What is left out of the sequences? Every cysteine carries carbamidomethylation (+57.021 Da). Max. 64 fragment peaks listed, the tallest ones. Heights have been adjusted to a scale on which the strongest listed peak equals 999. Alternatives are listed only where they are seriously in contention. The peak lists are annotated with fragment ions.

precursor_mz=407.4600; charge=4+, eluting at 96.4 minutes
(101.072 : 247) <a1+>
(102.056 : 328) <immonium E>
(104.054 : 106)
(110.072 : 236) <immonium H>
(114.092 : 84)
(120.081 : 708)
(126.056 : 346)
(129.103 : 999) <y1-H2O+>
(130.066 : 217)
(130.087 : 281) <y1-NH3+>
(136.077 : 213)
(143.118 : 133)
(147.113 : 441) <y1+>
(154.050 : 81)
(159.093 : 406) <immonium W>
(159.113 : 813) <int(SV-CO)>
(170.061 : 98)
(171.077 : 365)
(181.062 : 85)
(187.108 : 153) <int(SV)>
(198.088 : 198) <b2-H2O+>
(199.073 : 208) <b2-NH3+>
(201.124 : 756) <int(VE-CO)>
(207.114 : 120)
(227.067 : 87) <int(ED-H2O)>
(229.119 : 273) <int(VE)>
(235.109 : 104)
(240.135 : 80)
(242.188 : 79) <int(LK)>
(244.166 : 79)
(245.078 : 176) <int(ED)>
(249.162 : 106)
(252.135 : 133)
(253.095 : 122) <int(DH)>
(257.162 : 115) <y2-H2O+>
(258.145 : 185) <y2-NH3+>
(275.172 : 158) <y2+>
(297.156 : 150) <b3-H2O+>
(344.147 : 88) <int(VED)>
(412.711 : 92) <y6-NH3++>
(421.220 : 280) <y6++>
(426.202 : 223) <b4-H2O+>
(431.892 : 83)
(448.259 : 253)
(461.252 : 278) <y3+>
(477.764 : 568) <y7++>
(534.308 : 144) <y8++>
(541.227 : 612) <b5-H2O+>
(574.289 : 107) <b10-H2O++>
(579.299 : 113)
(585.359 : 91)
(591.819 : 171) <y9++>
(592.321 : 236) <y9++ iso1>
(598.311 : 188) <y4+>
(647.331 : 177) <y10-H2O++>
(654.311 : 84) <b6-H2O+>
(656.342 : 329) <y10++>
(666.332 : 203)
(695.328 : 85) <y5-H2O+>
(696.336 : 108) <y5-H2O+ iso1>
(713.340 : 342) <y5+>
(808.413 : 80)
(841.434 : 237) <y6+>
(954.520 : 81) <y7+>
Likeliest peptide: QSVEDILKDHWQK at M+1 [strong]
Elemental formula: C72H112N20O23; Monoisotopic mass: 1624.8209 Da; Species: Homo sapiens; Neutral mass: 1625.811 Da (M+1 peak); Order not shown by the fragments: Q1-V3

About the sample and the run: organism=Homo sapiens. Recorded for this sample: strain: HMEC; material: cell line. Proteolytic enzyme: trypsin. The spectra were recorded with HCD fragmentation.